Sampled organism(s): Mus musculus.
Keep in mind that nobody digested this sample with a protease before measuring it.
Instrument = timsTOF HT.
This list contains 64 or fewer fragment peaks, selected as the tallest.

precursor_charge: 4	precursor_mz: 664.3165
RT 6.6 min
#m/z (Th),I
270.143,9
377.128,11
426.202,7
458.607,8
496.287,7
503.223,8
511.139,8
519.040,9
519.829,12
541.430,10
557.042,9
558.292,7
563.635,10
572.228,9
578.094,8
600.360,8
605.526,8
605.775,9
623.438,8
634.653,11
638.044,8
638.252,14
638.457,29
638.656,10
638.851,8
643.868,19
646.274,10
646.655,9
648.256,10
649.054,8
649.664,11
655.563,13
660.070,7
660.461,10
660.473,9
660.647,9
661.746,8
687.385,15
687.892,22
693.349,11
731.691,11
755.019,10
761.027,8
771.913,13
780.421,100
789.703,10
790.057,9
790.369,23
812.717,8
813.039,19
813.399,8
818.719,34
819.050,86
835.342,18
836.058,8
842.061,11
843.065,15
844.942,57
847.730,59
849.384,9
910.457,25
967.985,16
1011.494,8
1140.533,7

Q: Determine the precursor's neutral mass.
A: 2653.237 Da, which is the difference m/z − 1.00728 multiplied by 4.

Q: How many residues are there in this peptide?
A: Peptide length = 24 residues.

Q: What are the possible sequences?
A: ISSSSDGSNMEGESSYSKRKKSRF - very strong

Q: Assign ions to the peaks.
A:
- y9^2+, 600.360
- y10^2+, 643.868
- y11^2+, 687.385
- y13^2+, 780.421
- y14^2+, 844.942
- y14^3+, 563.635
- y15^2+, 910.457
- y18^3+, 693.349
- y19^3+, 731.691
- y20^2+, 1140.533
- y21^3+, 789.703
- y22^3+, 818.719
- y23^3+, 847.730
- b9, 835.342
- y13-17^2+, 771.913
- b3-18, 270.143
- precursor-17^4+, 660.070
- y11^2+ isotope, 687.892
- y22^3+ isotope, 819.050